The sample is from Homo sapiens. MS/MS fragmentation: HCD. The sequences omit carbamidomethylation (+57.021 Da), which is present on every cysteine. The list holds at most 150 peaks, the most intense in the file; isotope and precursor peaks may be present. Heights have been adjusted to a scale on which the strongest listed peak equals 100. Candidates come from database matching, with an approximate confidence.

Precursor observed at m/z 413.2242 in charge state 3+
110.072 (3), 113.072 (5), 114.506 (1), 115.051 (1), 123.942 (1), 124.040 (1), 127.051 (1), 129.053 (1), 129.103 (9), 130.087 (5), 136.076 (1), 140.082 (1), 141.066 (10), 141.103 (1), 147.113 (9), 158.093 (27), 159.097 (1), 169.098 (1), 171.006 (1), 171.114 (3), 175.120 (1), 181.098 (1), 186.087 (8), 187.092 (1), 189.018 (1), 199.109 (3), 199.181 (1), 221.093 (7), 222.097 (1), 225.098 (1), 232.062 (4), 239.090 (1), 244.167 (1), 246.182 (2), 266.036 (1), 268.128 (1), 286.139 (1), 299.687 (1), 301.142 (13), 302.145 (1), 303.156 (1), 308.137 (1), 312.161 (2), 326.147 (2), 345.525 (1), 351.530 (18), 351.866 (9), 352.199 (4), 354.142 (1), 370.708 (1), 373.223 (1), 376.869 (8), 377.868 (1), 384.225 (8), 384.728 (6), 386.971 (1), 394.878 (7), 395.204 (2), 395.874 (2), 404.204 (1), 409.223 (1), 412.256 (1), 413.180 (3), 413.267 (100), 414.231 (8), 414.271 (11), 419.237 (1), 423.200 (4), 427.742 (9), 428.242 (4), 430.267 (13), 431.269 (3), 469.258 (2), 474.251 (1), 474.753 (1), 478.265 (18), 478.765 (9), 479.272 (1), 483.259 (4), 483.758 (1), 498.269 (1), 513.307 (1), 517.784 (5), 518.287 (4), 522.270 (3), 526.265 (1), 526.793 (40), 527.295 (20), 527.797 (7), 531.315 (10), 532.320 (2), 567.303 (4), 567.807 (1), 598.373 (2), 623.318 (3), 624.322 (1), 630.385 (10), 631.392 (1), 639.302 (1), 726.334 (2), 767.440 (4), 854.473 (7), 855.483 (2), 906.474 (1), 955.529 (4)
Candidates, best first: {"NAPTSHVTPSVK": "confident"}
Modifications: none
Precursor mass error: +3.6 ppm
Species: Homo sapiens
Stretches of unproven order: N1-A2, P9-S10
Ion assignments: 526.793: y10++, 158.093: a2, 527.295: y10++ M+1, 478.265: y9++, 351.530: y10+++, 430.267: y4, 531.315: y5, 630.385: y6, 427.742: y8++, 478.765: y9++ M+1, 129.103: y1-H2O, 147.113: y1, 351.866: y10+++ M+1, 186.087: b2, 384.225: y7++, 527.797: y10++ M+2, 854.473: y8, 384.728: y7++ M+1, 517.784: y10-H2O++, 130.087: y1-NH3, 955.529: y9, 352.199: y10+++ M+2, 767.440: y7, 423.200: int. PTSH, 428.242: y8++ M+1, 518.287: y10-H2O++ M+1, 623.318: int. PTSHVT, 522.270: int. PTSHV, 110.072: Imm-H, 431.269: y4 M+1, 199.109: int. PT, 171.114: int. PT-CO, 855.483: y8 M+1, 246.182: y2, 469.258: y9-H2O++, 326.147: int. TSH, 532.320: y5 M+1, 631.392: y6 M+1, 412.256: y4-H2O, 308.137: int. TSH-H2O, 159.097: a2 M+1, 624.322: int. PTSHVT M+1, 225.098: int. SH, 513.307: y5-H2O, 268.128: int. PTS-H2O, 187.092: b2 M+1, 286.139: int. PTS, 169.098: int. AP, 181.098: int. PT-H2O, 141.103: int. AP-CO